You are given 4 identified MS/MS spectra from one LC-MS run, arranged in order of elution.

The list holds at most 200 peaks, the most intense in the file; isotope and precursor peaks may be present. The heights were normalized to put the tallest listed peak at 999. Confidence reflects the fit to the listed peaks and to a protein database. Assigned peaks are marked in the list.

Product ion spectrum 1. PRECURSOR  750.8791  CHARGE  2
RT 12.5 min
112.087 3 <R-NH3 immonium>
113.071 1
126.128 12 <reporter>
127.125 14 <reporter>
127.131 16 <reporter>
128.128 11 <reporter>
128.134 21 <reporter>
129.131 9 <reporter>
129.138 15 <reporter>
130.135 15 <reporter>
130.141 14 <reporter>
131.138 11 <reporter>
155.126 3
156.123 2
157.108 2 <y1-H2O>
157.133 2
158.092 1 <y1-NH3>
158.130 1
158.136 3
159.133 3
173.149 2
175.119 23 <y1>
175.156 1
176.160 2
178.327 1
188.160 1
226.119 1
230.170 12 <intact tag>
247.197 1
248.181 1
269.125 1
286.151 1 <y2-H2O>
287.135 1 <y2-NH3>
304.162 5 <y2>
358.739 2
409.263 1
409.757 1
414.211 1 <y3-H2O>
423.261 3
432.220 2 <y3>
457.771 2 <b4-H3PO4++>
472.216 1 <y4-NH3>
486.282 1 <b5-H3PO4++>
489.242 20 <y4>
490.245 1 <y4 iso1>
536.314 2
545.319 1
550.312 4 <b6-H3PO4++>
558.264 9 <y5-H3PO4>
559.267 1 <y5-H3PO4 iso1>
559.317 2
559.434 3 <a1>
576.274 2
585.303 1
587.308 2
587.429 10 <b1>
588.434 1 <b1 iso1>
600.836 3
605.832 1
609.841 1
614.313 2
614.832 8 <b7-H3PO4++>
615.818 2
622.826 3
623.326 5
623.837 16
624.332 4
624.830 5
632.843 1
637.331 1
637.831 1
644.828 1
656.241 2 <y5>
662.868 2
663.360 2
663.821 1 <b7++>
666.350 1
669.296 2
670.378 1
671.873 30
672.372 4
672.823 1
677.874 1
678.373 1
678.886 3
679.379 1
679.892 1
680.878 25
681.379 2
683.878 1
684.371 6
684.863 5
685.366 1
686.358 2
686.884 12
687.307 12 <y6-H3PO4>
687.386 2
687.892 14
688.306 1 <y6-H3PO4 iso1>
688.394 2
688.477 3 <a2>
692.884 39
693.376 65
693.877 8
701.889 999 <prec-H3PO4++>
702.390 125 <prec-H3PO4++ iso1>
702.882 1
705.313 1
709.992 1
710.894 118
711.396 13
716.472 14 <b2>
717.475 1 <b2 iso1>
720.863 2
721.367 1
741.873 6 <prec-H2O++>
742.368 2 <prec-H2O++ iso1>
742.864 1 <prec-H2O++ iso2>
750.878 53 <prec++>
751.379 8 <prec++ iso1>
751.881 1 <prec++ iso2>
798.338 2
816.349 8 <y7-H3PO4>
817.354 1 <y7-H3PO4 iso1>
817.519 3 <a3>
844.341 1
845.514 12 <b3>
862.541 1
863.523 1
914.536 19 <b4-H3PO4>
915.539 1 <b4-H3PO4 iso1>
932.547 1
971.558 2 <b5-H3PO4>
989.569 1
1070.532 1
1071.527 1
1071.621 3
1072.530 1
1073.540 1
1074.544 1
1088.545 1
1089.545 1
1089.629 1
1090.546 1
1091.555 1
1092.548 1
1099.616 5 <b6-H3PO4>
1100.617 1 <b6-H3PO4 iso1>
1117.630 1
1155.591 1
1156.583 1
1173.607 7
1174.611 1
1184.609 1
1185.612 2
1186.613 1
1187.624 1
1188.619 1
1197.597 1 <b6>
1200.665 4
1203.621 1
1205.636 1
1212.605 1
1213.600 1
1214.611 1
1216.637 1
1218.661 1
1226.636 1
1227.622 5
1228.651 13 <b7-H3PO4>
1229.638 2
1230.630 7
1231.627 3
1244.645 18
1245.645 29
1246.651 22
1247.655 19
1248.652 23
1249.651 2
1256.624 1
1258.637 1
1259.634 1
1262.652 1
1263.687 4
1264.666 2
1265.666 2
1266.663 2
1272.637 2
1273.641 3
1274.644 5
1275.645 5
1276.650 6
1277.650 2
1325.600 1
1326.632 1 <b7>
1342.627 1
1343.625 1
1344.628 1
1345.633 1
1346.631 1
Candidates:
1. [+229.1629]-K[+229.1629]EES[+79.9663]GQER, 99%
Modifications: a TMT 6/10/11-plex tag on the N-terminus, a TMT 6/10/11-plex tag on K1 and phosphorylation on S4
Calculated mass: 1499.7387 Da
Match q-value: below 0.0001
Species: Mus musculus

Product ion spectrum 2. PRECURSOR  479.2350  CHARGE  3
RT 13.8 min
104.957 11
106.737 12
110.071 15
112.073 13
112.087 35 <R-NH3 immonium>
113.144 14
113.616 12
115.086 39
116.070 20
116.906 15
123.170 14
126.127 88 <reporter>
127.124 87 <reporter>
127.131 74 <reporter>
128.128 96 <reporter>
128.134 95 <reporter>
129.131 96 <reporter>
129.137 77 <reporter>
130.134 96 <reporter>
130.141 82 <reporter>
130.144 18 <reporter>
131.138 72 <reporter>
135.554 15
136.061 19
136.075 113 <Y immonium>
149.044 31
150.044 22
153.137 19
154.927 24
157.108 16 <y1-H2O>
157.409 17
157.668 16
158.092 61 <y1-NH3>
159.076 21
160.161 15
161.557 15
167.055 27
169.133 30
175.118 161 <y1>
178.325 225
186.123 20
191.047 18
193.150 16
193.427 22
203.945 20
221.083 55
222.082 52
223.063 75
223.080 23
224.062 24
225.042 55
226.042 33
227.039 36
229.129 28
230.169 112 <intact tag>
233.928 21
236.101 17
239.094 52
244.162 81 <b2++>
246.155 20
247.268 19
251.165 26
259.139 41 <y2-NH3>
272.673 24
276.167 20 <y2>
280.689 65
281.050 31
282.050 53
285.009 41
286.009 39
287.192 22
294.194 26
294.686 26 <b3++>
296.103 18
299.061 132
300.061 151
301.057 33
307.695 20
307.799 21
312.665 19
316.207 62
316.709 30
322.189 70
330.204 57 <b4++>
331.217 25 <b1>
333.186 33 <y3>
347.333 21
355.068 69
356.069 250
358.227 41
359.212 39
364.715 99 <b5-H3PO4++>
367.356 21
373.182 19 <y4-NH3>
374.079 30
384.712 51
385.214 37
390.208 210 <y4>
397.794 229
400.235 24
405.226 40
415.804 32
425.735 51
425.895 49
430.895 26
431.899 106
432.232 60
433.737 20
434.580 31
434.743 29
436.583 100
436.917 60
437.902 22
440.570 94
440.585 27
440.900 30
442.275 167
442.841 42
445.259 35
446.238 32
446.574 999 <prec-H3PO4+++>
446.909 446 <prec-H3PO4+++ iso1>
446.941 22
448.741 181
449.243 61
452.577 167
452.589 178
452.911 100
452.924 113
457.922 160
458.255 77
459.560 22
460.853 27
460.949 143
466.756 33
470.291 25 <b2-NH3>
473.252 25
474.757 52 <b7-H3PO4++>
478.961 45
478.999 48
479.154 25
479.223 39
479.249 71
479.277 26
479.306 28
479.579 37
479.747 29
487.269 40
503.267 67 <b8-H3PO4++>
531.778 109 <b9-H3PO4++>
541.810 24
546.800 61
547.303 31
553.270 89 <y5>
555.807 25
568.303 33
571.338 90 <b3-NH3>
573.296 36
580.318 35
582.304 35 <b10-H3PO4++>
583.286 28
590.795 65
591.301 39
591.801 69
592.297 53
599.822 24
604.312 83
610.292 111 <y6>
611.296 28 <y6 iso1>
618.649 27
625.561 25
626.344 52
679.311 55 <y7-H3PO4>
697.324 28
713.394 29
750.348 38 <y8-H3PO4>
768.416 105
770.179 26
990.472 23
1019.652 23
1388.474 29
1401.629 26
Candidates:
1. [+229.1629]-TRTAS[+79.9663]GYGGTR, 99%
Modifications: a TMT 6/10/11-plex tag on the N-terminus and phosphorylation on S5
Calculated mass: 1434.6819 Da
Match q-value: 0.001
Species: Mus musculus

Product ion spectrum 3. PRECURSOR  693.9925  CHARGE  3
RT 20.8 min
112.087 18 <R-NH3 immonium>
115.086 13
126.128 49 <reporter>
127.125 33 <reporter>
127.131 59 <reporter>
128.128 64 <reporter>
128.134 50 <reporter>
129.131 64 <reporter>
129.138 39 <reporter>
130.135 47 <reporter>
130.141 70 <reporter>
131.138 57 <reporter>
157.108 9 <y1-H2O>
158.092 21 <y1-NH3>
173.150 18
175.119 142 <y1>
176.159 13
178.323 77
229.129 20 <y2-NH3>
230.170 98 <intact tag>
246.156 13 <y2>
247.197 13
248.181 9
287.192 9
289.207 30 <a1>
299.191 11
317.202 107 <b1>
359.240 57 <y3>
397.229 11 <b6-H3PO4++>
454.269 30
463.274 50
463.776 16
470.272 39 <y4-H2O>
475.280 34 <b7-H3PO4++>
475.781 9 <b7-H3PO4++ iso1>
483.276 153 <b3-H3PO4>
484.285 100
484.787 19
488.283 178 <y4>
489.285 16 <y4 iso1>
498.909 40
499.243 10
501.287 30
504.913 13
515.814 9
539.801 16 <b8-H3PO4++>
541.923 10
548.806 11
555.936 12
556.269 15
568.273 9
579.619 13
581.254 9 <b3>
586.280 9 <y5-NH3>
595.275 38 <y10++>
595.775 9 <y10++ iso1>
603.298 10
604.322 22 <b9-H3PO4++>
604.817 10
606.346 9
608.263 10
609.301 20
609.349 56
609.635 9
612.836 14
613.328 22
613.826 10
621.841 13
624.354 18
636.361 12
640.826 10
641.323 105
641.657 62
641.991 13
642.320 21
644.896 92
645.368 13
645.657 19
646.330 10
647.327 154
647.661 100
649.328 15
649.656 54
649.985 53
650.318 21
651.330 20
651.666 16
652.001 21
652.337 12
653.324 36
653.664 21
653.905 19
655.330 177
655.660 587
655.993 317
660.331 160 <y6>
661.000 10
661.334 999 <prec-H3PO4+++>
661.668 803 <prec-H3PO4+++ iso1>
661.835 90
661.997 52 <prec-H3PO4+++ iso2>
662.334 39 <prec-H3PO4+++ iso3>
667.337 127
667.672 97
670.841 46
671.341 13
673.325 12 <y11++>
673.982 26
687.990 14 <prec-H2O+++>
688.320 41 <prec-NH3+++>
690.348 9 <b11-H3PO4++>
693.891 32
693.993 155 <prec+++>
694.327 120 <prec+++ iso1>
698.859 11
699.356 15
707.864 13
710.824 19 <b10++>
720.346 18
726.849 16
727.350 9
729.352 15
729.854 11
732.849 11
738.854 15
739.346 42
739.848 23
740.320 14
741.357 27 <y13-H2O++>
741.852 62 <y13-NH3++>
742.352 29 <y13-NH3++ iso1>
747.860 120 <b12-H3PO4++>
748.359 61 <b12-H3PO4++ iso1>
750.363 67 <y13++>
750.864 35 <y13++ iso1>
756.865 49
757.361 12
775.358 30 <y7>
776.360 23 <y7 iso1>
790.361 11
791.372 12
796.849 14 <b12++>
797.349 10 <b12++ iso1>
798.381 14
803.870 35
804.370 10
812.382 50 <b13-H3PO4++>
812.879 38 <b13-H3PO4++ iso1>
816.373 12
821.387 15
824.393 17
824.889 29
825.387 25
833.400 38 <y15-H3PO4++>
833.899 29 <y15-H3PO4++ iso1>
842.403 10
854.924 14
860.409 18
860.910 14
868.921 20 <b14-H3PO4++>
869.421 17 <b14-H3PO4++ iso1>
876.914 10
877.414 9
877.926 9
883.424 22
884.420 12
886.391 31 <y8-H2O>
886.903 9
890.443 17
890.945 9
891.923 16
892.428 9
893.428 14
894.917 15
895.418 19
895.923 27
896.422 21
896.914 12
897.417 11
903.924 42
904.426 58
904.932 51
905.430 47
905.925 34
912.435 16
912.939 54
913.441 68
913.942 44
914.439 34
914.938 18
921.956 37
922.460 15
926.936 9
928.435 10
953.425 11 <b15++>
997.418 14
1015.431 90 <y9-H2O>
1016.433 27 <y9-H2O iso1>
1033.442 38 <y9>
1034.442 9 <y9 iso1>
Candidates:
1. [+229.1629]-SPS[+79.9663]PGRREEDGDELAR, 99%
Modifications: a TMT 6/10/11-plex tag on the N-terminus and phosphorylation on S3
Calculated mass: 2078.9585 Da
Species: Mus musculus

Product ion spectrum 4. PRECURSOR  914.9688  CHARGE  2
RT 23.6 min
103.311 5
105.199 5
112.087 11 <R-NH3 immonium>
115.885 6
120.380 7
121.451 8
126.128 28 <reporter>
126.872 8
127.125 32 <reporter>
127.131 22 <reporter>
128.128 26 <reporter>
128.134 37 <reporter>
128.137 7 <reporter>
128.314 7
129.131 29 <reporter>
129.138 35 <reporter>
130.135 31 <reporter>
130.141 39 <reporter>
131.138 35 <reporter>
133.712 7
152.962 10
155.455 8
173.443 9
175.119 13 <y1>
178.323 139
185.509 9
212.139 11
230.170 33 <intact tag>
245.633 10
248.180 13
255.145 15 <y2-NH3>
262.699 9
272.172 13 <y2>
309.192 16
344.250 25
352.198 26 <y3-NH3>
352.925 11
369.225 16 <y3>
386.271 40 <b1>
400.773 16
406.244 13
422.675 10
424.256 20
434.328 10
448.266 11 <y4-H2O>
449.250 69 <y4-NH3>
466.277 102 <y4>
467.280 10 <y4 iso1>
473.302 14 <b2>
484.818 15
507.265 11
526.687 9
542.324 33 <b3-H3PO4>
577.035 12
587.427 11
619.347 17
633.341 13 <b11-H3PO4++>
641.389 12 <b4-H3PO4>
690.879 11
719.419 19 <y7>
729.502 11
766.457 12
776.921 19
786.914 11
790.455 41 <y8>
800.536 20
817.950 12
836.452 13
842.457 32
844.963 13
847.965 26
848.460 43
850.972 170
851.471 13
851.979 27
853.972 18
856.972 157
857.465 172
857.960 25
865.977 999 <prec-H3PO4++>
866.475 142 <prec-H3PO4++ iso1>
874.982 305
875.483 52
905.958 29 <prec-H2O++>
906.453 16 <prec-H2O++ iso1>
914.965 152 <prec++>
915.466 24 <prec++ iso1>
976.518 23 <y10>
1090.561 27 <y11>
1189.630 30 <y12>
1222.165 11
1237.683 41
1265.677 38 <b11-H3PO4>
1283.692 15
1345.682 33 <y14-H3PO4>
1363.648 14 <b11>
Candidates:
1. [+229.1629]-RSS[+79.9663]VNGEAGPVPPPR, 90%
2. [+229.1629]-RS[+79.9663]SVNGEAGPVPPPR, 5%
Modifications: a TMT 6/10/11-plex tag on the N-terminus and phosphorylation on S3
Calculated mass: 1827.9196 Da
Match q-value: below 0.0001
Species: Mus musculus

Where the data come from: The biological source of the sample is Mus musculus. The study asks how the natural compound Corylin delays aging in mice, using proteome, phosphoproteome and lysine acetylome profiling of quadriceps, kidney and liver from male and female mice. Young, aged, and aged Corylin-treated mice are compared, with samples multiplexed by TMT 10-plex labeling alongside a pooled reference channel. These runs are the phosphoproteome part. Sample details: strain: C57BL/6J; material: quadriceps muscle; extract: TiO2 phosphopeptide enrichment (acetyl-lysine flow-through); sex: male; mixed groups: young, aged, aged + Corylin, pooled reference. Enzyme used for proteolysis: trypsin. MS instrument: Orbitrap Fusion Lumos.